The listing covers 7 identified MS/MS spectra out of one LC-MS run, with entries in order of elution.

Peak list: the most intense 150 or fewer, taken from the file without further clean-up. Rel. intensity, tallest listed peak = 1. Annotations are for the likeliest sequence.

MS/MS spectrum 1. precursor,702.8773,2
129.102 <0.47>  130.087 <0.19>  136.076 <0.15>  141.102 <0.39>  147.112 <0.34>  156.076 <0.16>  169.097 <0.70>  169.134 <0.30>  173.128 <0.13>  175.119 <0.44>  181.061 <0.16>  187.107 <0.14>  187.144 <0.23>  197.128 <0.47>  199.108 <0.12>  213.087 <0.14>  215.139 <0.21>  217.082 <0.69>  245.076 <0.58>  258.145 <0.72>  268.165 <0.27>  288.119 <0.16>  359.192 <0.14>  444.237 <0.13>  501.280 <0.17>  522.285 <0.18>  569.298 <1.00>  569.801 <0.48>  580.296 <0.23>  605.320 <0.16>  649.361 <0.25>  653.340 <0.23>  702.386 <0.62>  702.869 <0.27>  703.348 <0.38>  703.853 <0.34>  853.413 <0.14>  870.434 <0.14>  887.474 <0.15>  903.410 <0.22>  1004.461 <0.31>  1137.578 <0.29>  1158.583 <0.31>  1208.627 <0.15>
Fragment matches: 147.112 y1 +K, 605.320 y5, 870.434 y7 +QH, 1137.578 y10 +PAV, 569.298 y10²⁺, 1208.627 y11 +A, 653.340 y12²⁺ +P, 197.128 b2 +VP, 268.165 b3 +A, 129.102 y1-H2O, 130.087 y1-NH3, 853.413 y7-NH3, 169.134 a2, 569.801 y10²⁺+i
Shortlist:
1. VPAPAVQHEDTIK (prob. 99%)
Calculated mass: 1403.7409 Da; Share of listed intensity explained: 34%

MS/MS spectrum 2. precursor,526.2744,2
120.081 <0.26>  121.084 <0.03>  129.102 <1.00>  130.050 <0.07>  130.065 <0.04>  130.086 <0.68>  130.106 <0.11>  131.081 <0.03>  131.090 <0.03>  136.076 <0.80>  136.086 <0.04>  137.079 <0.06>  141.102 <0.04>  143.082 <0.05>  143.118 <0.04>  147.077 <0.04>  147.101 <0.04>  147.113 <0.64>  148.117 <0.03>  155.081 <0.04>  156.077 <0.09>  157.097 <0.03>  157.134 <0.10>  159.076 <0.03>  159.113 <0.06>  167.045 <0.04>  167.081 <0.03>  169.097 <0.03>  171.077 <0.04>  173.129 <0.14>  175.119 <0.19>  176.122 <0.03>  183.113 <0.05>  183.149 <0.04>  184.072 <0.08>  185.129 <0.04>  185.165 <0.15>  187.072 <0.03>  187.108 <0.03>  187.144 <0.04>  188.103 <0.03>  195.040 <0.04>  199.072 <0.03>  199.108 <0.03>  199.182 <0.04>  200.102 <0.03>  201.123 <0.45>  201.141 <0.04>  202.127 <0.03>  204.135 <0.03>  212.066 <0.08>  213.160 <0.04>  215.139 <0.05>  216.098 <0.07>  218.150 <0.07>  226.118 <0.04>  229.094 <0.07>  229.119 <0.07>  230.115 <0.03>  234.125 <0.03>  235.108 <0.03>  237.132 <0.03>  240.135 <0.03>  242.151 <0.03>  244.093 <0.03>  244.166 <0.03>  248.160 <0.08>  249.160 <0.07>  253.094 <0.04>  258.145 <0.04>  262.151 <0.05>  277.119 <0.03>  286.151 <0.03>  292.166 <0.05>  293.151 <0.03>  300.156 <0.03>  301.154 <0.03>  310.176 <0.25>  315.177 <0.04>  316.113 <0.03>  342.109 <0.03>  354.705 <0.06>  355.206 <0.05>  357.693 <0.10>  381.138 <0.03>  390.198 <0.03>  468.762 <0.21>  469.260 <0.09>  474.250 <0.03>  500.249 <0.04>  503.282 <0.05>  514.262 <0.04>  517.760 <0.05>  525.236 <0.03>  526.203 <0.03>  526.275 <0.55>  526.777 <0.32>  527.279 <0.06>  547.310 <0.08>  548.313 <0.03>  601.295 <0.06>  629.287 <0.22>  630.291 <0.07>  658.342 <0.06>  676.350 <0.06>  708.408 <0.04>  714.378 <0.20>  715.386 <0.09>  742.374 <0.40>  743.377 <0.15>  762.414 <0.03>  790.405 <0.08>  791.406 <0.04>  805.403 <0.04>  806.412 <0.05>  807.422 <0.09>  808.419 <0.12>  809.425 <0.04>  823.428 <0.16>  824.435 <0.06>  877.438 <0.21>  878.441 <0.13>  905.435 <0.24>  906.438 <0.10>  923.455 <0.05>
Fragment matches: 147.113 y1 +K, 310.176 y2 +Y, 708.408 y5 +REL, 354.705 y5²⁺, 823.428 y6 +D, 468.762 y7²⁺ +L, 229.119 b2 +DL, 500.249 b4 +DR, 629.287 b5 +E, 742.374 b6 +L, 905.435 b7 +Y, 129.102 y1-H2O, 130.086 y1-NH3, 292.166 y2-H2O, 293.151 y2-NH3, 806.412 y6-NH3, 201.123 a2, 601.295 a5, 714.378 a6, 877.438 a7, 517.760 precursor-NH3²⁺, 526.275 precursor²⁺, 286.151 RE internal, 514.262 LDRE internal, 136.076 imm(Y), 131.090 y1-NH3+i, 137.079 imm(Y)+i, 148.117 y1+i, 202.127 a2+i, 355.206 y5²⁺+i, 469.260 y7²⁺+i, 526.777 precursor²⁺+i, 527.279 precursor²⁺+2i, 630.291 b5+i, 715.386 a6+i, 743.377 b6+i, 824.435 y6+i, 878.441 a7+i, 906.438 b7+i
Shortlist:
1. DLDRELYK (prob. 99%)
Calculated mass: 1050.5346 Da; Share of listed intensity explained: 63%

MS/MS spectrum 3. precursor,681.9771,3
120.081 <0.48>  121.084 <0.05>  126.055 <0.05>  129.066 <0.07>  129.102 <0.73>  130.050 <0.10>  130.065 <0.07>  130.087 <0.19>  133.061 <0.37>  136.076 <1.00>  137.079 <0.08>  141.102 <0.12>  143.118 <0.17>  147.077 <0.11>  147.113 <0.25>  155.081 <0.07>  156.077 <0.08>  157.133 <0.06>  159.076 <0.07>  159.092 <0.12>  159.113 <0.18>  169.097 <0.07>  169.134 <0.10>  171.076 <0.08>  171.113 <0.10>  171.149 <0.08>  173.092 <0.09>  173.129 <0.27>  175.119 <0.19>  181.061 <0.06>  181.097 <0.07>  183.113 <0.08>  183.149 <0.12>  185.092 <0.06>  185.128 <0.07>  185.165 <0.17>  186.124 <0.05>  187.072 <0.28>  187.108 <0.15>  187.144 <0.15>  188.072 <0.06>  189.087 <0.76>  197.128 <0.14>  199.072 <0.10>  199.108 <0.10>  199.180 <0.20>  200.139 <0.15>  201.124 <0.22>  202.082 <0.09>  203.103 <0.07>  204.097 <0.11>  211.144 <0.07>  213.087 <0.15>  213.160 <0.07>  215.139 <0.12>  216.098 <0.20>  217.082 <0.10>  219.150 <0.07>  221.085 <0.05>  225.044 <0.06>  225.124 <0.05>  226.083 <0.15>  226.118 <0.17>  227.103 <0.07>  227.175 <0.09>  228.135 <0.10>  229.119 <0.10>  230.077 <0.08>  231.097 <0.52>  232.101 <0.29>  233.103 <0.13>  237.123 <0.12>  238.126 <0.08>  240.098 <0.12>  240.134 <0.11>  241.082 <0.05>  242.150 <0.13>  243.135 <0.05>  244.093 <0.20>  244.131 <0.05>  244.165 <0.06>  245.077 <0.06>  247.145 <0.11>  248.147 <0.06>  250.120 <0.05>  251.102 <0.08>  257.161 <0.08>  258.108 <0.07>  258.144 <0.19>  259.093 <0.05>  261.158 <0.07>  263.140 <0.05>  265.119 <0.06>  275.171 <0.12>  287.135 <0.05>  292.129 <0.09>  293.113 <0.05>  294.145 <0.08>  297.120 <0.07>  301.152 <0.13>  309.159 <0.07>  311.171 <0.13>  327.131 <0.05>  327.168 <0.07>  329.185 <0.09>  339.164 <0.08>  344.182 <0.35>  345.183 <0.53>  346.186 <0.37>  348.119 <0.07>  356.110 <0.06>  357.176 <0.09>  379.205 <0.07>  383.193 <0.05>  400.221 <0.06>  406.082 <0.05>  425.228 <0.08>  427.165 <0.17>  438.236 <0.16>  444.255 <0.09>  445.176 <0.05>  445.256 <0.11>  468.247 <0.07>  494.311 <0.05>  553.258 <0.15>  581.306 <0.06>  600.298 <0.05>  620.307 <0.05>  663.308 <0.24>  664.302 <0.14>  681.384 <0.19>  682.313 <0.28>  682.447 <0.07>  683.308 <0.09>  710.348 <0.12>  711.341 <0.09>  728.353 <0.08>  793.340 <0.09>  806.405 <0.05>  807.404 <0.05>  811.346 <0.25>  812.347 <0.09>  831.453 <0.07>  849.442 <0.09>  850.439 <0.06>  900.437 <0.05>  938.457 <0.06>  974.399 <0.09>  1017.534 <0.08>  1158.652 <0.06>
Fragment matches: 147.113 y1 +K, 275.171 y2 +Q, 438.236 y3 +Y, 553.258 y4 +D, 811.346 y6 +EE, 974.399 y7 +Y, 244.093 b2 +EN, 357.176 b3 +I, 243.135 b4²⁺ +K, 728.353 b6 +NE, 129.102 y1-H2O, 130.087 y1-NH3, 257.161 y2-H2O, 258.144 y2-NH3, 664.302 y5-H2O, 793.340 y6-H2O, 226.083 b2-H2O, 339.164 b3-H2O, 468.247 b4-NH3, 581.306 b5-H2O, 710.348 b6-H2O, 711.341 b6-NH3, 938.457 b8-H2O, 216.098 a2, 329.185 a3, 136.076 imm(Y), 137.079 imm(Y)+i, 812.347 y6+i
Shortlist:
1. ENIKNEIDNYEEDYQK (prob. 99%)
Calculated mass: 2042.9069 Da; Share of listed intensity explained: 26%

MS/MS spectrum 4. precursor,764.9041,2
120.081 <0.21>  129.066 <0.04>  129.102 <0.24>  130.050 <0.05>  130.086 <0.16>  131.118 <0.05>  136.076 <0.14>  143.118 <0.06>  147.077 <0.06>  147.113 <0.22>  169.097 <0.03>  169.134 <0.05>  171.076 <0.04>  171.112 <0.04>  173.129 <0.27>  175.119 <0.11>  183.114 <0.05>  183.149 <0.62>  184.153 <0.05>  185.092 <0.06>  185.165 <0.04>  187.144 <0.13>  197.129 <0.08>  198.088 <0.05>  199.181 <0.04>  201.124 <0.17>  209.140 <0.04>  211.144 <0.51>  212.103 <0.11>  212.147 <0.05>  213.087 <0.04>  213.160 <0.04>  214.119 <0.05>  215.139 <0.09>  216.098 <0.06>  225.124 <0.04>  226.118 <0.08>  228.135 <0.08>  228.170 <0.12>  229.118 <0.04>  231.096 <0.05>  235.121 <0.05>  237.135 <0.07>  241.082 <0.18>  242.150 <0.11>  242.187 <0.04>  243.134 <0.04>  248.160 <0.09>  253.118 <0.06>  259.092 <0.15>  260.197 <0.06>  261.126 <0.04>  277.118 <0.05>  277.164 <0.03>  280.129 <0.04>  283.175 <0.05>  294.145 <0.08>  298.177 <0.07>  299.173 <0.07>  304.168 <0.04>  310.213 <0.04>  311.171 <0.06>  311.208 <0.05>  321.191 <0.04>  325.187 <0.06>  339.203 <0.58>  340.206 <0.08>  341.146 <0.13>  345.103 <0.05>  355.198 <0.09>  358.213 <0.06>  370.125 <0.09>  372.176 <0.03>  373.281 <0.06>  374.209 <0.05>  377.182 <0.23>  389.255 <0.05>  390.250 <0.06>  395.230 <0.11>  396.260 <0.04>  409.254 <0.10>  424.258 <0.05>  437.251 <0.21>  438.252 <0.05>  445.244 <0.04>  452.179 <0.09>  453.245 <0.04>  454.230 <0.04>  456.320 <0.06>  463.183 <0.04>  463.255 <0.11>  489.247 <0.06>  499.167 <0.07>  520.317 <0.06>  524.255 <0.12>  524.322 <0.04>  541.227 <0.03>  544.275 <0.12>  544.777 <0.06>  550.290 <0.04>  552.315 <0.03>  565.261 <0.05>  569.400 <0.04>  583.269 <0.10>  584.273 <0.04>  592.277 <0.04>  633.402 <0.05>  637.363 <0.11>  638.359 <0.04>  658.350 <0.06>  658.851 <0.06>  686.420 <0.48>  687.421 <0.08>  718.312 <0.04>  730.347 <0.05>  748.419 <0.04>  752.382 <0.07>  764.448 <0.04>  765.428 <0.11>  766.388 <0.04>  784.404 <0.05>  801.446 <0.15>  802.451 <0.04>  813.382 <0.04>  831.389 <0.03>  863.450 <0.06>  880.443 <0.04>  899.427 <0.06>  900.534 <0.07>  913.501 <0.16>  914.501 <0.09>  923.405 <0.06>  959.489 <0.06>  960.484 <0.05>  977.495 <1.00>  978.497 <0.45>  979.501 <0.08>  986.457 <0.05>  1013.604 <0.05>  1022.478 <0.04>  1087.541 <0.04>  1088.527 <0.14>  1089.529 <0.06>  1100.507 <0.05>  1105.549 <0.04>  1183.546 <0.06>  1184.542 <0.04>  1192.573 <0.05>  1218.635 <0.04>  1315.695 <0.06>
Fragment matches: 147.113 y1 +K, 248.160 y2 +T, 395.230 y3 +F, 637.363 y5 +LE, 752.382 y6 +D, 880.443 y7 +Q, 977.495 y8 +P, 489.247 y8²⁺, 1105.549 y9 +Q, 1218.635 y10 +L, 1315.695 y11 +P, 658.350 y11²⁺, 214.119 b3 +GGV, 311.171 b4 +P, 424.258 b5 +L, 552.315 b6 +Q, 129.102 y1-H2O, 130.086 y1-NH3, 959.489 y8-H2O, 1087.541 y9-H2O, 1088.527 y9-NH3, 544.275 y9-H2O²⁺, 283.175 a4, 396.260 a5, 524.322 a6, 310.213 VPL internal, 339.203 PLQ internal, 341.146 PQD internal, 454.230 PQDL internal, 583.269 PQDLE internal, 730.347 PQDLEF internal, 120.081 imm(F), 340.206 PLQ internal+i, 544.777 y9-H2O²⁺+i, 584.273 PQDLE internal+i, 658.851 y11²⁺+i, 960.484 y8-H2O+i, 978.497 y8+i, 979.501 y8+2i, 1089.529 y9-NH3+i
Shortlist:
1. GGVPLQPQDLEFTK (prob. 99%)
Calculated mass: 1527.7933 Da; Share of listed intensity explained: 36%

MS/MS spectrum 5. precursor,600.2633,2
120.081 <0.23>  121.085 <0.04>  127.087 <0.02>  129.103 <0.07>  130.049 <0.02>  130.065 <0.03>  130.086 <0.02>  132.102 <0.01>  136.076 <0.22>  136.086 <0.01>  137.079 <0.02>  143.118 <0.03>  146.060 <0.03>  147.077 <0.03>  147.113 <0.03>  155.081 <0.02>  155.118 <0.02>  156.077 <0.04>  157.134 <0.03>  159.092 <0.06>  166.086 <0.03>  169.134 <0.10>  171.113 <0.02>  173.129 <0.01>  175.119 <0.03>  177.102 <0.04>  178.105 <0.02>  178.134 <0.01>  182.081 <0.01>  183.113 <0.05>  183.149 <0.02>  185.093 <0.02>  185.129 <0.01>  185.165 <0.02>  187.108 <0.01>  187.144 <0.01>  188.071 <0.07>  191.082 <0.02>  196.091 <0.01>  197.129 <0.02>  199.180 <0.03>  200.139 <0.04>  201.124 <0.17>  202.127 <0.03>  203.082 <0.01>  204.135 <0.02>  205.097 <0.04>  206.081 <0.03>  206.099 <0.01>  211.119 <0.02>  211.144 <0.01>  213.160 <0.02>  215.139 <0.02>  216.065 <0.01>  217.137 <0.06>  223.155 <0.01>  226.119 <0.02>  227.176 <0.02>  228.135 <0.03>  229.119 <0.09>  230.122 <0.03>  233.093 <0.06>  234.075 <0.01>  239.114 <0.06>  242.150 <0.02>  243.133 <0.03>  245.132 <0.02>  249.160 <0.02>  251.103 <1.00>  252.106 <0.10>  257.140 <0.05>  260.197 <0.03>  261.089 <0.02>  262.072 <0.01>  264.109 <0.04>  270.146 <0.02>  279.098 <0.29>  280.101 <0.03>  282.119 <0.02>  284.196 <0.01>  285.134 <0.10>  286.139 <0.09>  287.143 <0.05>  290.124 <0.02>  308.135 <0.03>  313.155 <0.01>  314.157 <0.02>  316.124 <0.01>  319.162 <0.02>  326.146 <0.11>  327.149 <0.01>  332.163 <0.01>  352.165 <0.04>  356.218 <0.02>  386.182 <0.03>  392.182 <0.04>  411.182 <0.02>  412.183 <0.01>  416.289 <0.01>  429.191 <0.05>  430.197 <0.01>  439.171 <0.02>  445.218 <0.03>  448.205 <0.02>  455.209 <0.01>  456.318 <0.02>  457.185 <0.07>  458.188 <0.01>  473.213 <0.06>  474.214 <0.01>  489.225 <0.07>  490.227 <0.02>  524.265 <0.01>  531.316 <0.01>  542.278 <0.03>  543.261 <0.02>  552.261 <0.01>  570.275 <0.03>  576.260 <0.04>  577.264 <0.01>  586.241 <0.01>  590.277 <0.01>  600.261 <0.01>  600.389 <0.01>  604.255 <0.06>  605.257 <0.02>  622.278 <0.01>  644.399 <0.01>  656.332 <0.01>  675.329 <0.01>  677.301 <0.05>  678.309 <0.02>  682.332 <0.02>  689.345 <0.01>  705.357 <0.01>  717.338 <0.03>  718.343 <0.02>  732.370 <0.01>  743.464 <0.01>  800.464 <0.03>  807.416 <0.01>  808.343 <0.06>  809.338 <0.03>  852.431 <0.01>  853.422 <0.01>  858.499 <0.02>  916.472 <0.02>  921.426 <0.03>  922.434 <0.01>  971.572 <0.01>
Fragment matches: 205.097 y1 +W, 352.165 y2 +F, 489.225 y3 +H, 590.277 y4 +T, 677.301 y5 +S, 808.343 y6 +M, 921.426 y7 +L, 279.098 b2 +DY, 392.182 b3 +L, 261.089 b2-H2O, 251.103 a2, 600.261 precursor²⁺, 211.119 TH-CO internal, 217.137 LM-CO internal, 239.114 TH internal, 245.132 LM internal, 257.140 HF-CO internal, 285.134 HF internal, 308.135 STH-H2O internal, 326.146 STH internal, 332.163 LMS internal, 386.182 THF internal, 457.185 MSTH internal, 473.213 STHF internal, 120.081 imm(F), 136.076 imm(Y), 159.092 imm(W), 121.085 imm(F)+i, 137.079 imm(Y)+i, 206.099 y1+i, 252.106 a2+i, 280.101 b2+i, 327.149 STH internal+i, 458.188 MSTH internal+i, 474.214 STHF internal+i, 490.227 y3+i, 678.309 y5+i, 922.434 y7+i
Shortlist:
1. DYLMSTHFW (prob. 99%)
Calculated mass: 1198.5117 Da; Share of listed intensity explained: 52%

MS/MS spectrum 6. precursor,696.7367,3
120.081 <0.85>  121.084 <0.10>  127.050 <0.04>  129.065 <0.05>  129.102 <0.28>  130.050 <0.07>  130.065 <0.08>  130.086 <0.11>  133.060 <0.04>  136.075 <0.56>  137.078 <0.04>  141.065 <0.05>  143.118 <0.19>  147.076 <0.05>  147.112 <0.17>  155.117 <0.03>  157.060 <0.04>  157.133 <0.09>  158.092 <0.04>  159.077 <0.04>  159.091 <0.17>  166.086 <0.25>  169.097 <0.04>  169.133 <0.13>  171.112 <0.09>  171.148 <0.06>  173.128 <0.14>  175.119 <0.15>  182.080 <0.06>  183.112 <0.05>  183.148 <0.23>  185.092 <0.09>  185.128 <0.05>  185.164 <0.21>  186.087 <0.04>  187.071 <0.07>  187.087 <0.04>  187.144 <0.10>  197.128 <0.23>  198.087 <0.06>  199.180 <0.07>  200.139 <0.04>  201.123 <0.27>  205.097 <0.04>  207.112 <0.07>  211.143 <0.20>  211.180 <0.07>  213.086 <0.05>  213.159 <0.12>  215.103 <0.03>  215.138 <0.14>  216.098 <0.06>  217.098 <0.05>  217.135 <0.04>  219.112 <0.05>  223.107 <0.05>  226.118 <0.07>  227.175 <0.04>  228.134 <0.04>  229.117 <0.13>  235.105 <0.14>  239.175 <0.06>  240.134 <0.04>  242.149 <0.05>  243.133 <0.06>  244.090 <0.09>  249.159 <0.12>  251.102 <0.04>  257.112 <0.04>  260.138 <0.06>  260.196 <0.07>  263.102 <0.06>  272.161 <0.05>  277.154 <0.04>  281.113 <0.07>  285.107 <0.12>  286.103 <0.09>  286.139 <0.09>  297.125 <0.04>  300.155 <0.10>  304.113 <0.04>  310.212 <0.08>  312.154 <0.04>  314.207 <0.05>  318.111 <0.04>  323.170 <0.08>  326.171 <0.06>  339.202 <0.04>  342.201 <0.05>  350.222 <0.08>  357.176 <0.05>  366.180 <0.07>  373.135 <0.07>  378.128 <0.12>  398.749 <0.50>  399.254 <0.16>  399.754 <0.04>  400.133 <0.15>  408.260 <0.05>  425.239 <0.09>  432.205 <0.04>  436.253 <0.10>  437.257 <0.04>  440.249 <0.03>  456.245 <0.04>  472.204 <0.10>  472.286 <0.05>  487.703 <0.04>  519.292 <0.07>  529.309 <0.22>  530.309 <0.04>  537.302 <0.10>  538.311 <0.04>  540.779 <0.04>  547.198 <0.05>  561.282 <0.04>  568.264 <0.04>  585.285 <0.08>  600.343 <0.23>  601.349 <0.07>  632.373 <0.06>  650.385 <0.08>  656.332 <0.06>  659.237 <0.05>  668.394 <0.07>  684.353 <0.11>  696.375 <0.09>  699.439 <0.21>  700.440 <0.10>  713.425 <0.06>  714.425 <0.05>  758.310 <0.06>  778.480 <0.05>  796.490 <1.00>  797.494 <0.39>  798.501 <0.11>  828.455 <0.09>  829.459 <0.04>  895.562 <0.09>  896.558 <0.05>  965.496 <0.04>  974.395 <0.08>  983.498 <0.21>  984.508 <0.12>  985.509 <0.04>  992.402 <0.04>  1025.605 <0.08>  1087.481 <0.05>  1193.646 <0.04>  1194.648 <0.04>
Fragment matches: 147.112 y1 +K, 260.196 y2 +I, 699.439 y6, 350.222 y6²⁺, 796.490 y7 +P, 398.749 y7²⁺, 895.562 y8 +V, 213.159 b2 +LV, 456.245 b4 +N[Deamidated]Q, 585.285 b5 +E, 684.353 b6 +V, 983.498 b9 +LAD, 1193.646 b11 +PL, 129.102 y1-H2O, 130.086 y1-NH3, 778.480 y7-H2O, 568.264 b5-NH3, 965.496 b9-H2O, 185.164 a2, 300.155 LAD internal, 310.212 PLV internal, 323.170 PPQ internal, 326.171 DPL internal, 339.202 PQL internal, 342.201 EVL internal, 357.176 QEV internal, 373.135 N[Deamidated]QE internal, 425.239 DPLV internal, 436.253 PPQL internal, 440.249 PQLT internal, 472.204 VN[Deamidated]QE internal, 537.302 PPQLT internal, 632.373 PLVPPQ internal, 650.385 PPQLTI internal, 399.254 y7²⁺+i, 399.754 y7²⁺+2i, 437.257 PPQL internal+i, 700.440 y6+i, 797.494 y7+i, 798.501 y7+2i, 896.558 y8+i, 984.508 b9+i, 985.509 b9+2i, 1194.648 b11+i
Shortlist:
1. LVN[Deamidated]QEVLADPLVPPQLTIK (prob. 90%)
2. LVNQ[Deamidated]EVLADPLVPPQLTIK (prob. 5%)
The site of the modification is ambiguous.
Calculated mass: 2087.1878 Da; Share of listed intensity explained: 37%

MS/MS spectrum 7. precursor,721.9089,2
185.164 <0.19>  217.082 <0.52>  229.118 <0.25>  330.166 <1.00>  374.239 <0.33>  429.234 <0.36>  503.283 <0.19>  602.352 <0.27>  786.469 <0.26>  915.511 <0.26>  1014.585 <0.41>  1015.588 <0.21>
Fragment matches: 374.239 y3 +NLK, 503.283 y4 +E, 602.352 y5 +V, 786.469 y7 +AI, 915.511 y8 +E, 1014.585 y9 +V, 217.082 b2 +TD, 330.166 b3 +L, 429.234 b4 +V, 229.118 DL internal, 1015.588 y9+i
Shortlist:
1. TDLVVEAIVENLK (prob. 99%)
Calculated mass: 1441.8028 Da; Share of listed intensity explained: 95%

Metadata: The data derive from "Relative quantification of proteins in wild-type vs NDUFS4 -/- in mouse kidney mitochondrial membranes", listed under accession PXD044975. This sample is of Mus musculus origin. The study examines how loss of complex I subunit NDUFS4, in a mouse model of Leigh syndrome, affects complex I structure, assembly and function. This dataset gives label-free relative quantification of proteins in kidney mitochondrial membranes from wild-type and ndufs4 knockout littermates, with repeated injections of one sample per genotype. Sample details: material: kidney mitochondrial membranes; genotype: Ndufs4 knockout (-/-); health: Leigh syndrome model; time: age 4-5 weeks. For digestion, trypsin was used. For these measurements the instrument was Q Exactive HF and fragmentation was done by HCD.